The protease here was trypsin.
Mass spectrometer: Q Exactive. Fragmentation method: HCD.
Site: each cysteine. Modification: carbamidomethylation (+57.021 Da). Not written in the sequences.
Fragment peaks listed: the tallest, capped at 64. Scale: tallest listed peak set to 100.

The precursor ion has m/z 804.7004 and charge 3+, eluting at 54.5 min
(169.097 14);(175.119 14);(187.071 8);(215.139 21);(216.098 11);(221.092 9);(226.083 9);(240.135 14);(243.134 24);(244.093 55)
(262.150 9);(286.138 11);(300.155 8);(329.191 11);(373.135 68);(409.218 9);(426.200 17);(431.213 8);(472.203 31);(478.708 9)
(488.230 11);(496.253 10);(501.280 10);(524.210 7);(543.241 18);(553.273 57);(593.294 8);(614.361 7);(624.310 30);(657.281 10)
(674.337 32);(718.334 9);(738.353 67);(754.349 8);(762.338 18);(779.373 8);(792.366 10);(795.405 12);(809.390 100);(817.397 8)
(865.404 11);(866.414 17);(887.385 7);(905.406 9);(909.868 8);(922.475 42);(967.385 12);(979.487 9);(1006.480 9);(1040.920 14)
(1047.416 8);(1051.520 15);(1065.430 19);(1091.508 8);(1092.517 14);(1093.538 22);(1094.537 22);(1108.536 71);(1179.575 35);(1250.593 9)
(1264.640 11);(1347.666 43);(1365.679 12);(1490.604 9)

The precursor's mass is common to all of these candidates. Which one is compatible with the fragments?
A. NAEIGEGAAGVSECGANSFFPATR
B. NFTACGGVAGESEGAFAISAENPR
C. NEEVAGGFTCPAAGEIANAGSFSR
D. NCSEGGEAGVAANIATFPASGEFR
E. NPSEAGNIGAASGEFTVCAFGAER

Answer C: NEEVAGGFTCPAAGEIANAGSFSR. Match counts for b and y ions: 1 for A, 1 for B, 22 for C, 1 for D and 1 for E.

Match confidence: secure, 99%
Matched peaks: 175.119 is y1, 262.150 is y2, 409.218 is y3, 496.253 is y4, 553.273 is y5, 624.310 is y6, 738.353 is y7, 809.390 is y8, 922.475 is y9, 1051.520 is y10, 1108.536 is y11, 1179.575 is y12, 1347.666 is y14, 674.337 is y14^2+, 754.349 is y15^2+, 244.093 is b2, 373.135 is b3, 472.203 is b4, 543.241 is b5, 657.281 is b7, 905.406 is b9, 1065.430 is b10, 792.366 is y8-NH3, 1091.508 is y11-NH3, 226.083 is b2-H2O, 887.385 is b9-H2O, 1047.416 is b10-H2O, 216.098 is a2, 169.097 is int PA, 187.071 is int GE, 215.139 is int EI-CO, 240.135 is int PAA, 243.134 is int EI, 300.155 is int EVA, 426.200 is int PAAGE